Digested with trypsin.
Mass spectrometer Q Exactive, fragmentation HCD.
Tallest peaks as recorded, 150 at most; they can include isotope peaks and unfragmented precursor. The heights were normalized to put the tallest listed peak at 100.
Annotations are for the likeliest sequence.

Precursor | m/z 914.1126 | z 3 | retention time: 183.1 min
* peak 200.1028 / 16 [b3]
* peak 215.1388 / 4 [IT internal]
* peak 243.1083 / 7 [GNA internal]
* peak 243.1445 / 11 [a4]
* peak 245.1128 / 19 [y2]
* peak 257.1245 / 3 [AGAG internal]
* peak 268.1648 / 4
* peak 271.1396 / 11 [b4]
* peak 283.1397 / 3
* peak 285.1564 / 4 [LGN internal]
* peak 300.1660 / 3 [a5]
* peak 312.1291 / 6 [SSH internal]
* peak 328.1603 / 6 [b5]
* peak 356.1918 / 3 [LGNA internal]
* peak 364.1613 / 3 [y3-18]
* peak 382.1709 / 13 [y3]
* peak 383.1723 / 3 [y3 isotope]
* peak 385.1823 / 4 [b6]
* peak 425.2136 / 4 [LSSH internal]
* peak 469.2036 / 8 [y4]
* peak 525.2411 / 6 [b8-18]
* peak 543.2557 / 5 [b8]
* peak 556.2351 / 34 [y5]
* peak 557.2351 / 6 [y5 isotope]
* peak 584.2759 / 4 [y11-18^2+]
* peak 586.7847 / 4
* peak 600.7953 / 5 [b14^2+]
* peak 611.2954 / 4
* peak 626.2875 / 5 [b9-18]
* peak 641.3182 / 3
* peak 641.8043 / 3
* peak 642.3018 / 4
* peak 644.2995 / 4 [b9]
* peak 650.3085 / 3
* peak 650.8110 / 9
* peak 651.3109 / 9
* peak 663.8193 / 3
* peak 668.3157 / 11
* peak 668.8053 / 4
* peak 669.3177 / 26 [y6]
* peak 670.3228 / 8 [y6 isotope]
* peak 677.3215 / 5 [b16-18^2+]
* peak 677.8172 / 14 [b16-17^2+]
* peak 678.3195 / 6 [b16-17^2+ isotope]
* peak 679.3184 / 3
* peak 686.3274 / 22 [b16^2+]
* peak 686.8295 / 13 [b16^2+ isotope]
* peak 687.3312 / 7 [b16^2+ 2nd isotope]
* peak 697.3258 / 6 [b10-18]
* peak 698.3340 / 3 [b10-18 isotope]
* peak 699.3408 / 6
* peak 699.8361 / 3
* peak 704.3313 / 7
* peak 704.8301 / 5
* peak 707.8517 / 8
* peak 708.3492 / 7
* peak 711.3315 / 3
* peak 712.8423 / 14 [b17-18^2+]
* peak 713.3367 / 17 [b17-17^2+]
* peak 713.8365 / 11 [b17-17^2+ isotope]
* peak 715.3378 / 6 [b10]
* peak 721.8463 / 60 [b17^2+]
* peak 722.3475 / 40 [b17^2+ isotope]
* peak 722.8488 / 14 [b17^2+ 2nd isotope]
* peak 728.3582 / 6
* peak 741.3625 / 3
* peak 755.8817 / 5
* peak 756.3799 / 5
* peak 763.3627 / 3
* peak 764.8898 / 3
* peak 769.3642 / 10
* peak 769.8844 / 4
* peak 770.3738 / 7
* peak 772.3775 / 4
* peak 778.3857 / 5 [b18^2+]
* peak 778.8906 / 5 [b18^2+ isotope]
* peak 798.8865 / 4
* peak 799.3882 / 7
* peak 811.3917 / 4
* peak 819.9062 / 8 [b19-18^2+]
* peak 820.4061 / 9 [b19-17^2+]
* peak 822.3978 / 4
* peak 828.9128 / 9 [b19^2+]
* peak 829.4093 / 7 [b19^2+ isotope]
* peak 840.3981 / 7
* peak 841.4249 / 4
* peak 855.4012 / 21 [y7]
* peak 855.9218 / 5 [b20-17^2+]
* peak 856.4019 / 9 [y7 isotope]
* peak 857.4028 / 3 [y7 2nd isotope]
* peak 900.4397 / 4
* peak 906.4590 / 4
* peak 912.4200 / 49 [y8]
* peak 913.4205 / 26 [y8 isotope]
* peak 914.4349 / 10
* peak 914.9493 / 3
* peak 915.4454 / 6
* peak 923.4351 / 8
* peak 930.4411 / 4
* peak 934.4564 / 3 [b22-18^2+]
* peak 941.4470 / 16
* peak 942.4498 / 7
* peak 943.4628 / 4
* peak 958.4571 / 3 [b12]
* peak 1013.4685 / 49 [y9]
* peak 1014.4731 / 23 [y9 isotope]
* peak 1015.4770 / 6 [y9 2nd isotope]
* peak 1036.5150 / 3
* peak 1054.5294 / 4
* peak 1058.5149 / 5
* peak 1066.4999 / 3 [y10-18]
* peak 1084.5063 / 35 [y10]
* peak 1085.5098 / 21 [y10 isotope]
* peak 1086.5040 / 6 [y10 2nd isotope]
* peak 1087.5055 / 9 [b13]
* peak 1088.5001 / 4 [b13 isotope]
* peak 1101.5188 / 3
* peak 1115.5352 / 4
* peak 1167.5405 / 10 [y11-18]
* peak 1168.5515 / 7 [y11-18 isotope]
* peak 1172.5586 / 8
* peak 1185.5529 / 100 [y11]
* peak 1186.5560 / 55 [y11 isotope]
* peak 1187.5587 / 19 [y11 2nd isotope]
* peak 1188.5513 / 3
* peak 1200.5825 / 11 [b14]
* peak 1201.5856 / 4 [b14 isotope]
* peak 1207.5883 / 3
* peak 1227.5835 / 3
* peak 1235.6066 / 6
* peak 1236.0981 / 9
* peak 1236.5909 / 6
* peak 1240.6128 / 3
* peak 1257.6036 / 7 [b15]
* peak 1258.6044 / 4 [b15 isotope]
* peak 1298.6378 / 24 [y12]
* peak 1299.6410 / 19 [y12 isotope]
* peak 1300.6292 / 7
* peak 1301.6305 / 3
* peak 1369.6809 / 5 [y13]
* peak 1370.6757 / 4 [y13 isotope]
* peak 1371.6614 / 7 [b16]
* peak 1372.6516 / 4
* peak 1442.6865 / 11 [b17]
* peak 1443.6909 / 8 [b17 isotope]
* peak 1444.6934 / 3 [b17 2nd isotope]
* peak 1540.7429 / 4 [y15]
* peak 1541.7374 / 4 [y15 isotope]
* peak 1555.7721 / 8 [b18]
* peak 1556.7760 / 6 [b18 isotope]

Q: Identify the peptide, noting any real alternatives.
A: AAGAGGGTTAKDELGNAITATGWLSSHPE (confidence 99%)

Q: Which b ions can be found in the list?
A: b3, b4, b5, b6, b8, b9, b10, b12, b13, b14, b15, b16, b17, b18 and b19.